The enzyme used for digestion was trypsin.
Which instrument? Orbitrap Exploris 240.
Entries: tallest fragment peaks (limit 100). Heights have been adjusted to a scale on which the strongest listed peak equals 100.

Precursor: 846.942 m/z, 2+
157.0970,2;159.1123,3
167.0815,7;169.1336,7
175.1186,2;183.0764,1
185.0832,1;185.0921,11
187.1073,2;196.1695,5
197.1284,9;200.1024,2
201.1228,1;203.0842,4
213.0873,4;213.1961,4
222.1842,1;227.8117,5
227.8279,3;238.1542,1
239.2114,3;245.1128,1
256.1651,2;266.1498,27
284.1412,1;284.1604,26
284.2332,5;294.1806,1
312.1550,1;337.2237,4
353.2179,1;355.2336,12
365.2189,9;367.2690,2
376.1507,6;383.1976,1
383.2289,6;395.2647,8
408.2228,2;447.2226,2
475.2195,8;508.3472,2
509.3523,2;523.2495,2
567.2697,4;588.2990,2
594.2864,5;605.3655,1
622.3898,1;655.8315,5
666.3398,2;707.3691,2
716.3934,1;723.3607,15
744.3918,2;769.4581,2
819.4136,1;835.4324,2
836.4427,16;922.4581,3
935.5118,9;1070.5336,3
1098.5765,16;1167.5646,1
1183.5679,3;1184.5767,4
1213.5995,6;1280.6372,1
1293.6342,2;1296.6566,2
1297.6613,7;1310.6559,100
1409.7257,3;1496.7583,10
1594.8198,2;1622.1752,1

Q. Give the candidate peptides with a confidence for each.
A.
* VPSVPDYVLGVFNMR [confident]

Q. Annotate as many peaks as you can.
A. 157.0970 internal-GV, 159.1123 internal-SV-CO, 167.0815 internal-PS-H2O, 169.1336 a2, 175.1186 y1, 185.0921 internal-PS, 187.1073 internal-SV, 197.1284 b2, 213.0873 internal-PD, 256.1651 a3, 266.1498 b3-H2O, 284.1604 b3, 312.1550 internal-VPD, 355.2336 a4, 365.2189 b4-H2O, 376.1507 internal-PDY, 383.2289 b4, 475.2195 internal-VPDY, 567.2697 y4, 588.2990 internal-PDYVL, 655.8315 y11^2+, 666.3398 y5, 723.3607 y6, 819.4136 y7-NH3, 836.4427 y7, 935.5118 y8, 1098.5765 y9, 1213.5995 y10, 1293.6342 y11-NH3, 1310.6559 y11, 1409.7257 y12, 1496.7583 y13

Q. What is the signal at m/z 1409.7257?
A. m/z 1409.7257 represents y12, namely the last 12 residues (VPDYVLGVFNMR), charge 1+.

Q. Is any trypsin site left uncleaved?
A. There are none.

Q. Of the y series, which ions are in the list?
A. y1, y4, y5, y6, y7, y8, y9, y10, y11, y12 and y13.